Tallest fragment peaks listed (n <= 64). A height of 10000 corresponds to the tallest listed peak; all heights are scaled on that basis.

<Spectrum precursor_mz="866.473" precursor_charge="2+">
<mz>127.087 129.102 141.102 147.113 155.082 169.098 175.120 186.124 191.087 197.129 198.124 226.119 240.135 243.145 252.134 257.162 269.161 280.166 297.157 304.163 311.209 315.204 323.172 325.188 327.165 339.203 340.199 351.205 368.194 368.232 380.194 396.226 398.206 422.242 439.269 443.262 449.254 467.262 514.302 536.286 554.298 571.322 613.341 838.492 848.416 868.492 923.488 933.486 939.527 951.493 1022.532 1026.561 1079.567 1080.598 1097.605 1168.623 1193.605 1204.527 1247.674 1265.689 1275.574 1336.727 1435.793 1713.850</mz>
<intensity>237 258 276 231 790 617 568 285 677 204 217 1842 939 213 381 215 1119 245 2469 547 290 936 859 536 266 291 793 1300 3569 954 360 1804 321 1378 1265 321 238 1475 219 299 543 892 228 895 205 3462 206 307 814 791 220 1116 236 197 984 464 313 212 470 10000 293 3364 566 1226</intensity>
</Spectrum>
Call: GPAAVAPAASAPSLGAGAPAK [0.95]
Modified residues: none
Molecular formula: C76H126N22O24
Explained intensity: 68%
Bonds covered: 14 of 20
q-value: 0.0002
Species: Streptomyces rimosus
Precursor neutral mass: 1730.931 Da
Residues the ladder does not order: G1-P2, P7-A8, P12-L14, G17-A18, P19-A20
Peak identities:
127.09 → a2
129.10 → y1-H2O
141.10 → internal PA-CO
147.11 → y1
155.08 → b2
169.10 → internal PA
198.12 → a3
226.12 → b3
240.14 → internal PAA
269.16 → a4
297.16 → b4
315.20 → y3
327.17 → internal PAAS
339.20 → internal PAAV
368.23 → y4-H2O
396.23 → b5
398.21 → internal PAASA
439.27 → a6
443.26 → y5
449.25 → b6-H2O
467.26 → b6
514.30 → y6
554.30 → y7-NH3
571.32 → y7
868.49 → y10
939.53 → y11
1026.56 → y12
1097.61 → y13
1247.67 → y15-H2O
1265.69 → y15
1336.73 → y16
1435.79 → y17

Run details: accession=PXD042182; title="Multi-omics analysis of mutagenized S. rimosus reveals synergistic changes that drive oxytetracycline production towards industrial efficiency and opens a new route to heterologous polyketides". The sample comes from Streptomyces rimosus subsp. rimosus. Recorded for this sample: material: cells. Digestion: trypsin. Measured on Q Exactive HF. The peak lists were processed by MaxQuant, which moves fragments of known charge to their 1+ m/z.